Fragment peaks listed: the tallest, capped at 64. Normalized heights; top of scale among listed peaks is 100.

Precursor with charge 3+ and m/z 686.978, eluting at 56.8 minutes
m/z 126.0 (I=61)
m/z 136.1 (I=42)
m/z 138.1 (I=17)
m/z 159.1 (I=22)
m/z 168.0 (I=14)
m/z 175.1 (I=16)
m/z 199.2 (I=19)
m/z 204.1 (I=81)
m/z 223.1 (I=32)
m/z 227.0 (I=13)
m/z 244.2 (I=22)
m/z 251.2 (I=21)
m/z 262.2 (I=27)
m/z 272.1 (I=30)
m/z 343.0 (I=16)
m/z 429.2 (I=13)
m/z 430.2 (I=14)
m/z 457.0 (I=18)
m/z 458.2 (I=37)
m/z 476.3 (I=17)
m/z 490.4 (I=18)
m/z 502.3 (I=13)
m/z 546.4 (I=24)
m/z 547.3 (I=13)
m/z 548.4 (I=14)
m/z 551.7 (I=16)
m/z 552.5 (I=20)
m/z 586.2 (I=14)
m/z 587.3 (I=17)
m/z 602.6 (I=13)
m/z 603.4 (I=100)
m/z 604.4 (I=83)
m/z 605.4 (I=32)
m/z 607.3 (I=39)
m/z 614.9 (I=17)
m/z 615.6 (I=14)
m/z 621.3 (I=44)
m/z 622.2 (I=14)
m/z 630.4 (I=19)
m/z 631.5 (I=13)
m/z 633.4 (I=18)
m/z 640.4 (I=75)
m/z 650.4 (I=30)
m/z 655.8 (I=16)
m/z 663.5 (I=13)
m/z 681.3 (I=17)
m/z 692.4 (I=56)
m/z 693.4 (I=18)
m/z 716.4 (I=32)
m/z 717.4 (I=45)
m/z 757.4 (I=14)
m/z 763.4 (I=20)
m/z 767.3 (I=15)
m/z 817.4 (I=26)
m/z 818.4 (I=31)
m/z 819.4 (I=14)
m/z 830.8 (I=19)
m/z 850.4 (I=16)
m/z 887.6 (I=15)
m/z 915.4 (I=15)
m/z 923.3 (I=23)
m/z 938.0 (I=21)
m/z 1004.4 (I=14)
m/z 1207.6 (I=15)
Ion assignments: 175.1 (y1 +R); 272.1 (y2 +P); 458.2 (y4 +GE); 621.3 (y5 +Y); 692.4 (y6 +A); 763.4 (y7 +A); 850.4 (y8 +S); 251.2 (b2 +SY); 126.0 (b2²⁺); 548.4 (b9²⁺); 767.3 (b7-H2O); 915.4 (b8-NH3); 223.1 (a2); 757.4 (a7); 681.3 (precursor-H2O³⁺); 136.1 (imm(Y)); 622.2 (y5 M+1); 693.4 (y6 M+1)
Proposed peptide: SYYTNVGFYNSAAYGEPR
Certainty: very likely, 90%
Modifications: none; Explained intensity: 29%; Backbone bonds with an ion: 9 of 17; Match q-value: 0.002; Residues whose order the peaks leave open: S1-Y2, Y3-Y9, G15-E16

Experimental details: Proteins were proteolysed with trypsin. Tandem mass spectra were obtained on Orbitrap Fusion by means of HCD fragmentation. Fragment m/z values are accurate only to about 0.5.